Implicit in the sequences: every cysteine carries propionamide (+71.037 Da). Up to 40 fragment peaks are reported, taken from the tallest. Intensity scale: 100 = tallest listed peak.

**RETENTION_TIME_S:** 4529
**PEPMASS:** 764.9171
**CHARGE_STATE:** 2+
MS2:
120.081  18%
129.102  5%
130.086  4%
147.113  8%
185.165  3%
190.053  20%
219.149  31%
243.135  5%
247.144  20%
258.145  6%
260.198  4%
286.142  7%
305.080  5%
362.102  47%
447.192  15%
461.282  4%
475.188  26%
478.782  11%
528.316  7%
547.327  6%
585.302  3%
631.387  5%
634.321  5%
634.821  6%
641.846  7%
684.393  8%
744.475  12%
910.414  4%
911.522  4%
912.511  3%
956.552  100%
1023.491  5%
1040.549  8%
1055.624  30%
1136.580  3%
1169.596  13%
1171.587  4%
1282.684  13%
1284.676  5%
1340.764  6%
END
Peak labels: 147.113 [y1], 260.198 [y2], 547.327 [y4], 684.393 [y5], 911.522 [y7], 1040.549 [y8], 1169.596 [y9], 585.302 [y9^2], 1282.684 [y10], 641.846 [y10^2], 247.144 [b2], 129.102 [y1-18], 130.086 [y1-17], 219.149 [a2], 120.081 [imm(F)]
Candidate: FVIEENLHCIIK
Confidence: secure
Mods: only the fixed ones | Chemical formula: C70H113N17O19S | Theoretical neutral mass: 1527.8119 Da | Error: +5.0 ppm | Share of listed intensity explained: 31% | Bond coverage: 8 of 11 | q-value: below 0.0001

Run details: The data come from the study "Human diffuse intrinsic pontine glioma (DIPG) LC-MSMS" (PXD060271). Sample origin: Homo sapiens. The protein sample was treated with trypsin for digestion. The fragmentation method was HCD, and the measurements were made on Q Exactive HF.